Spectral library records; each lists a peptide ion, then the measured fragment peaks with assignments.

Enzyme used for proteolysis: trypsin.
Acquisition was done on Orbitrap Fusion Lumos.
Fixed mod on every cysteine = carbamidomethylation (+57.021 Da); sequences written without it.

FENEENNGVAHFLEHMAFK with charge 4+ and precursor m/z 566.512
175.1186 13
178.2451 20
186.0903 13
207.1122 14
209.1028 16 internal AH
216.0973 16 internal EN-CO
226.0821 20 internal EN-H2O
235.1081 11
244.0927 20 internal EN
249.1232 100 a2
251.1022 12
277.1180 46 b2
294.1807 28 y2
365.2164 20 y3
496.2596 18 y4
633.3171 17 y5
729.3339 10
762.3605 16 y6
850.5755 13
875.4421 25 y7
876.4313 18
1022.5067 65 y8
1131.5439 55
1159.5625 86 y9
1230.6023 73 y10
1231.5907 12
1307.6538 25
1386.6858 76 y12
1420.7379 30
1461.6725 21
1465.6936 14
1481.6757 17
1483.7197 20 y13-NH3
1500.7427 27 y13
1597.7498 38 y14-NH3
1614.7899 23 y14
1697.8210 16
1726.7999 27 y15-NH3
1743.8132 28 y15
1882.8361 28
Confidence: confident

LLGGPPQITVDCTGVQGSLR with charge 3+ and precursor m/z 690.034
173.1276 11 internal TV-CO
175.1180 20 y1
199.1796 32 a2
201.1227 10 internal TV
204.0858 11
227.1746 14 b2
230.0765 11
251.1017 30
279.0976 16
323.1711 20 internal PPQ
393.1402 14
432.2562 50 y4
436.2546 14 internal PPQI
448.2154 11
543.2900 12 y5-NH3
550.3000 16
560.3152 66 y5
633.3204 17
659.3842 23 y6
663.3840 41 b7
675.3429 25
716.4056 100 y7
746.3945 9
751.4001 16
772.4534 9
776.4681 23 b8
817.4537 63 y8
859.5065 27 b9-H2O
870.4655 18
977.4866 56 y9
1001.5674 17
1023.4843 10
1024.4910 31
1039.5493 9
1044.5424 21
1092.5146 95 y10
1122.5585 9
1191.5793 35 y11
1292.6287 40 y12
1727.8843 22 y16
Confidence: confident